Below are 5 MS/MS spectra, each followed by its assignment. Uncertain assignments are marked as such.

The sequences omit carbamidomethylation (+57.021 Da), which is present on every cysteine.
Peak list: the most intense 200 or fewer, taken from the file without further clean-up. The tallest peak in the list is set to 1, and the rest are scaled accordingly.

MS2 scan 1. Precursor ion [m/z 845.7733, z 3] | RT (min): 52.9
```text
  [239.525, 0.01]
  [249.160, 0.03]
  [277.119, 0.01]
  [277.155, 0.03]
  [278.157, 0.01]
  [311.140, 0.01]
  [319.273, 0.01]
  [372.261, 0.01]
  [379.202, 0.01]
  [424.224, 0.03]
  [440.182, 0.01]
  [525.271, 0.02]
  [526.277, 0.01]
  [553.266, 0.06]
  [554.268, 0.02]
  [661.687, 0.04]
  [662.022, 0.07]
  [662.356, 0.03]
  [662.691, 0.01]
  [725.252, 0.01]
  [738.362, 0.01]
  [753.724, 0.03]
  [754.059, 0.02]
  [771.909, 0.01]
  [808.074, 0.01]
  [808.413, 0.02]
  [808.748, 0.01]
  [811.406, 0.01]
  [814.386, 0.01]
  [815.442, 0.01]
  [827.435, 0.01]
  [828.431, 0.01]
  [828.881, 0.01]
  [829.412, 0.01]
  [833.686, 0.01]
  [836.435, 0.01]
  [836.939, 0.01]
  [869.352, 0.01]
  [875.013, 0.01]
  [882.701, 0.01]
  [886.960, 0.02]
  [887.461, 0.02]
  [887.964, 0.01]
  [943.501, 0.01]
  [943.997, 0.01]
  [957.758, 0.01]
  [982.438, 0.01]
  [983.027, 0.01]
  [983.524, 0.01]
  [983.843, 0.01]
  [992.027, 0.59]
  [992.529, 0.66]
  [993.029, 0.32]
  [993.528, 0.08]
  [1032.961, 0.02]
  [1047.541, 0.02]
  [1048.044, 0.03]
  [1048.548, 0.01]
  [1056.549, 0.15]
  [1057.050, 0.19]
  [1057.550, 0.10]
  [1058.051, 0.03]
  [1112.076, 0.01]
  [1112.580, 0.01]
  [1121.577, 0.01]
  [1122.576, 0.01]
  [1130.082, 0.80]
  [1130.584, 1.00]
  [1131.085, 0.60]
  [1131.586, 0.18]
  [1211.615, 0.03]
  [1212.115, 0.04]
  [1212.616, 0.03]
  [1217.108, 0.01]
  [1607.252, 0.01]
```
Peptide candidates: {"LYFEPLTEEDVMNIINLEKPK": 0.90}
Precursor mass error: +0.1 ppm | Matched intensity: 94% | Cleavages seen: 9 of 20 | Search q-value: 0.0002 | Observed mass: 2534.298 Da
Explained peaks:
249.16,a2
277.12,int. FE
277.16,b2
278.16,b2 M+1
311.14,int. YF
372.26,y3
424.22,b3
440.18,int. YFE
525.27,a4
526.28,a4 M+1
553.27,b4
554.27,b4 M+1
753.72,y19^3+
754.06,y19^3+ M+1
771.91,y13^2+
808.07,y20^3+
808.41,y20^3+ M+1
808.75,y20^3+ M+2
827.44,y14-H2O^2+
836.44,y14^2+
836.94,y14^2+ M+1
886.96,y15^2+
887.46,y15^2+ M+1
887.96,y15^2+ M+2
943.50,y16^2+
944.00,y16^2+ M+1
983.03,y17-H2O^2+
983.52,y17-H2O^2+ M+1
992.03,y17^2+
992.53,y17^2+ M+1
993.03,y17^2+ M+2
993.53,y17^2+ M+3
1047.54,y18-H2O^2+
1048.04,y18-NH3^2+
1048.55,y18-NH3^2+ M+1
1056.55,y18^2+
1057.05,y18^2+ M+1
1057.55,y18^2+ M+2
1058.05,y18^2+ M+3
1121.58,y19-NH3^2+
1130.08,y19^2+
1130.58,y19^2+ M+1
1131.09,y19^2+ M+2
1131.59,y19^2+ M+3
1211.62,y20^2+
1212.12,y20^2+ M+1
1212.62,y20^2+ M+2

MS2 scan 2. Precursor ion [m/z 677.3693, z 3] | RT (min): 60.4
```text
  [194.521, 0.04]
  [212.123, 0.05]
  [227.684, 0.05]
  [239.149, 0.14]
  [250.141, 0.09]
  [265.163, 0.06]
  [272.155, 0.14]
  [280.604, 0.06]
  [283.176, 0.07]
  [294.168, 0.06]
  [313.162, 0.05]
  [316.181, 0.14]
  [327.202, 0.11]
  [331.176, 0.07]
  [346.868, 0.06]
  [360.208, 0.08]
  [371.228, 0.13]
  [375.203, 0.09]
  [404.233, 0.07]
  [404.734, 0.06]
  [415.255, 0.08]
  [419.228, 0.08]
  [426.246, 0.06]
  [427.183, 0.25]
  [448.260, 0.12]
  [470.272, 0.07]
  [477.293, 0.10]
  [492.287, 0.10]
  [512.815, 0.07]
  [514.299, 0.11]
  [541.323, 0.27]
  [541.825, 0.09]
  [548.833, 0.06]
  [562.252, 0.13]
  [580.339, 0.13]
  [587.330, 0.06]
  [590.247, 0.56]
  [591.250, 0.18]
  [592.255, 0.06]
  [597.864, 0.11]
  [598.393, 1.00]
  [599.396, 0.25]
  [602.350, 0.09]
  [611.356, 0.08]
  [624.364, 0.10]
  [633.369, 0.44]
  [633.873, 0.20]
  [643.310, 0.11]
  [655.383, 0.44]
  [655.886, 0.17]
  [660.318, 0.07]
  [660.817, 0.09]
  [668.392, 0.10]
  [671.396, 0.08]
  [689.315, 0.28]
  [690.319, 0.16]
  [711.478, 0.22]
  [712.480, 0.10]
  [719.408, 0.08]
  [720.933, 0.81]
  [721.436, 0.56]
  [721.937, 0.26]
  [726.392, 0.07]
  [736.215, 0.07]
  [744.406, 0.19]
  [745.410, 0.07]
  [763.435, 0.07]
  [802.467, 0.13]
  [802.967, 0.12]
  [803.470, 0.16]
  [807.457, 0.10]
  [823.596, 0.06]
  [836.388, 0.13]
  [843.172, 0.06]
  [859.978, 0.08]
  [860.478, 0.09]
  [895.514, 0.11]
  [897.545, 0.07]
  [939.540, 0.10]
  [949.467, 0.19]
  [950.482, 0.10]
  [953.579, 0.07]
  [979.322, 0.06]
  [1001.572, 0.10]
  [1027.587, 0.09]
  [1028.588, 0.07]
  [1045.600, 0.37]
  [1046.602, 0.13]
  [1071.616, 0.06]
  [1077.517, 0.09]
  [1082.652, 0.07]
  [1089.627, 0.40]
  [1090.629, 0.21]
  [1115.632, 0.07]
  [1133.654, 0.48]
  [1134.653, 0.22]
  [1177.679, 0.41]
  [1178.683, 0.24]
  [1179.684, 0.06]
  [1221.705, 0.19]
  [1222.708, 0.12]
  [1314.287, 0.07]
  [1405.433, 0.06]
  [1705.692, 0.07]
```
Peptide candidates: {"[Gln->pyro-Glu]-QVTDYVFIGAGGGAIPLLQK": 0.99}
Precursor mass error: -1.2 ppm | Matched intensity: 43% | Cleavages seen: 10 of 19 | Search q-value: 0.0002 | Observed mass: 2029.086 Da
Explained peaks:
371.23,y3-NH3
427.18,b4
477.29,y10^2+
512.82,y11^2+
541.32,y12^2+
541.83,y12^2+ M+1
562.25,a5
590.25,b5
591.25,b5 M+1
592.26,b5 M+2
597.86,y13^2+
598.39,y5
599.40,y5 M+1
671.40,y14^2+
689.32,b6
690.32,b6 M+1
711.48,y6
712.48,y6 M+1
720.93,y15^2+
721.44,y15^2+ M+1
721.94,y15^2+ M+2
802.47,y16^2+
802.97,y16^2+ M+1
803.47,y16^2+ M+2
836.39,b7
859.98,y17^2+
860.48,y17^2+ M+1
949.47,b8
953.58,y10
1077.52,b10

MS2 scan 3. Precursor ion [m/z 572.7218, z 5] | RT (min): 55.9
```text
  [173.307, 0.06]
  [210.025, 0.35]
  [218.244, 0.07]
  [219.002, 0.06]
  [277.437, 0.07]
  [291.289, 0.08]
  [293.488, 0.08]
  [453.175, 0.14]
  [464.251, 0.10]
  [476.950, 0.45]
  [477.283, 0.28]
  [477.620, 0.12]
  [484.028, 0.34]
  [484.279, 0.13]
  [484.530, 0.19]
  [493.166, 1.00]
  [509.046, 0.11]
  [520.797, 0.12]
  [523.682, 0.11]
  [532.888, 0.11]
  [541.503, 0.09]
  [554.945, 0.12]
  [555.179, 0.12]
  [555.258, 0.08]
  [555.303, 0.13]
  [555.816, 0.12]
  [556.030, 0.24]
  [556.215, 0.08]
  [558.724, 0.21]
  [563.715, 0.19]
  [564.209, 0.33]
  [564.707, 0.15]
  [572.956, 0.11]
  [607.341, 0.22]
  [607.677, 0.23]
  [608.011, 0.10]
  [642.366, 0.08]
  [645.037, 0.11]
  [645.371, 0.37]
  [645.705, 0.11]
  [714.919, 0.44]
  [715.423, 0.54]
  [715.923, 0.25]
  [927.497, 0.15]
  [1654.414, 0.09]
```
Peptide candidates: {"GVQLMLDAVIDYLPSPLDVKPIIGHR": 0.60}
Observed mass: 2858.573 Da
Explained peaks:
476.95,y13^3+
477.28,y13^3+ M+1
477.62,y13^3+ M+2
541.50,y24^5+
607.34,y16^3+
607.68,y16^3+ M+1
608.01,y16^3+ M+2
642.37,b6
645.04,y17^3+
714.92,y13^2+
715.42,y13^2+ M+1
715.92,y13^2+ M+2
927.50,b9

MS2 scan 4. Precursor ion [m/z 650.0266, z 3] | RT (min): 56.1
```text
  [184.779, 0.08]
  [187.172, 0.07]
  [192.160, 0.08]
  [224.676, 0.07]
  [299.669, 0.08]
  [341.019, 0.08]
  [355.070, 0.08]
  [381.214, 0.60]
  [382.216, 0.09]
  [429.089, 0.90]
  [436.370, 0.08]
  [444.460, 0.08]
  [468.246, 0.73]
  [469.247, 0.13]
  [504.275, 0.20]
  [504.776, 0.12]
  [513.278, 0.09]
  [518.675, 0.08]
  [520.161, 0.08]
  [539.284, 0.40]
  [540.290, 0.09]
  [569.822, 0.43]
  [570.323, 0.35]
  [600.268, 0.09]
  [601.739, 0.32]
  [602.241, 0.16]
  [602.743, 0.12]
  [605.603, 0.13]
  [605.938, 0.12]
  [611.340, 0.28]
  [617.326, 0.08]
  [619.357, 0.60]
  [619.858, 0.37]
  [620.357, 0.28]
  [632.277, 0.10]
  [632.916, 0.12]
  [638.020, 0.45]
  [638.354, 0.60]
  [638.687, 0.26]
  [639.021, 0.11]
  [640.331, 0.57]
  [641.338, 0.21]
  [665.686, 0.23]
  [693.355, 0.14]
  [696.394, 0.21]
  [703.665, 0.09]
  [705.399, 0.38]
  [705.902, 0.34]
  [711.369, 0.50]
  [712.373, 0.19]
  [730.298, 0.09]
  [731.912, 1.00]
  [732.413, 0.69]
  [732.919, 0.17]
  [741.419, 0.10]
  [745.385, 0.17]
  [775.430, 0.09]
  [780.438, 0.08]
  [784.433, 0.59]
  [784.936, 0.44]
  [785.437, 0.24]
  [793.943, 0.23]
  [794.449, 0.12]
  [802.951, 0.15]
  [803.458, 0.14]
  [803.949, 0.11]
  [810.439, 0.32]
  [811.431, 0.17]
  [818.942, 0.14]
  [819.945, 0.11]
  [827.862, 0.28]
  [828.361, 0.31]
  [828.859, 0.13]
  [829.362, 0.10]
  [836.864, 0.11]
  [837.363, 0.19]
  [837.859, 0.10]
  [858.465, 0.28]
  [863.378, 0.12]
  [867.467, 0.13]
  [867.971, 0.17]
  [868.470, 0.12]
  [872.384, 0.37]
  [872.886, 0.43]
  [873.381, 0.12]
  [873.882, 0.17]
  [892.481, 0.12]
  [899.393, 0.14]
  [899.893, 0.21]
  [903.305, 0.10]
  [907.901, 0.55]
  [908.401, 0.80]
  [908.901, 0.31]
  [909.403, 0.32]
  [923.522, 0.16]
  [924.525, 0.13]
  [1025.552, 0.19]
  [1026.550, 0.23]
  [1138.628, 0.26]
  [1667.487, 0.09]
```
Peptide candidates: {"LTEPAVDLSVIVATASSFK": 0.99}
Precursor mass error: +0.8 ppm | Matched intensity: 27% | Cleavages seen: 10 of 18 | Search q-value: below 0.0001 | Observed mass: 1947.058 Da
Explained peaks:
381.21,y3
382.22,y3 M+1
468.25,y4
469.25,y4 M+1
539.28,y5
540.29,y5 M+1
611.34,b6
640.33,y6
641.34,y6 M+1
693.36,y7-H2O
711.37,y7
712.37,y7 M+1
793.94,y16-H2O^2+
794.45,y16-H2O^2+ M+1
802.95,y16^2+
803.46,y16^2+ M+1
810.44,y8
858.47,y17-H2O^2+
867.47,y17^2+
867.97,y17^2+ M+1
868.47,y17^2+ M+2
923.52,y9
924.53,y9 M+1
1025.55,b10
1026.55,b10 M+1
1138.63,b11

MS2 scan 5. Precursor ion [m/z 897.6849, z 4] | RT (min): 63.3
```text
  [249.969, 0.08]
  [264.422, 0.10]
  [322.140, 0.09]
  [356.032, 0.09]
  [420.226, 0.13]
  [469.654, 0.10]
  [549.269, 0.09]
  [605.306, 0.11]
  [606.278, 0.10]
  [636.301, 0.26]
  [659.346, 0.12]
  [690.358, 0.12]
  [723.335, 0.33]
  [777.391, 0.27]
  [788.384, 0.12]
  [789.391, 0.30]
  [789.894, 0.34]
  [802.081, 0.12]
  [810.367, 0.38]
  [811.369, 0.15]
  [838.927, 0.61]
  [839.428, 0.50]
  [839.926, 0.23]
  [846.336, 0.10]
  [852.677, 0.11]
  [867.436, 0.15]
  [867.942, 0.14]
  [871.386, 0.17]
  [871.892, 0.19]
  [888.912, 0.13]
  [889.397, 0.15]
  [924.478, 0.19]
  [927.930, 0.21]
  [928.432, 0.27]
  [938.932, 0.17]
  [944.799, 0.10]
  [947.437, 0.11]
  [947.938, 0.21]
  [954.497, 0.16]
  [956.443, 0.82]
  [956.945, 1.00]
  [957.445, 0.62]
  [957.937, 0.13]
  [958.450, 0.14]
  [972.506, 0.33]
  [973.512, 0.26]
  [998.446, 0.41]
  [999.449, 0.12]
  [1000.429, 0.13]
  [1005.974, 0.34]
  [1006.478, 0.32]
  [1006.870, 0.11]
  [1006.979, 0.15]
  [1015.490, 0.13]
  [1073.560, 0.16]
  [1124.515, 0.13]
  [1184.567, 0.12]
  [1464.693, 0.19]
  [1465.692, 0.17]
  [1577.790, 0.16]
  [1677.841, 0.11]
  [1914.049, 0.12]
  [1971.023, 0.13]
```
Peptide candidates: {"LMEATLEAITFDELVGIQDMGAAGLTSSSSEMAAK": 0.90}
Precursor mass error: +0.3 ppm | Matched intensity: 59% | Cleavages seen: 16 of 34 | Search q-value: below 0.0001 | Observed mass: 3586.710 Da
Explained peaks:
420.23,y4
549.27,y5
636.30,y6
659.35,b6
723.34,y7
788.38,b7
810.37,y8
811.37,y8 M+1
871.39,y18^2+
871.89,y18^2+ M+1
927.93,y19^2+
928.43,y19^2+ M+1
947.44,y20-H2O^2+
947.94,y20-NH3^2+
954.50,b9-H2O
956.44,y20^2+
956.95,y20^2+ M+1
957.45,y20^2+ M+2
972.51,b9
973.51,b9 M+1
998.45,y10
999.45,y10 M+1
1005.97,y21^2+
1006.48,y21^2+ M+1
1006.98,y21^2+ M+2
1073.56,b10
1184.57,y24^2+
1464.69,b13
1465.69,b13 M+1
1577.79,b14

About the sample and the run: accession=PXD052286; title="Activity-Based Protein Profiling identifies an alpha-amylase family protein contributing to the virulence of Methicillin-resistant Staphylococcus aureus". Taxonomy: Staphylococcus aureus. Conditions of this sample: strain: USA300 JE2; material: cells; medium: tryptic soy agar with 100 mM MgCl2; time: 24 h growth; extract: streptavidin enrichment of probe-labelled proteins. Enzymatic digestion was performed using trypsin. Spectra from LTQ Orbitrap, fragmentation method CID.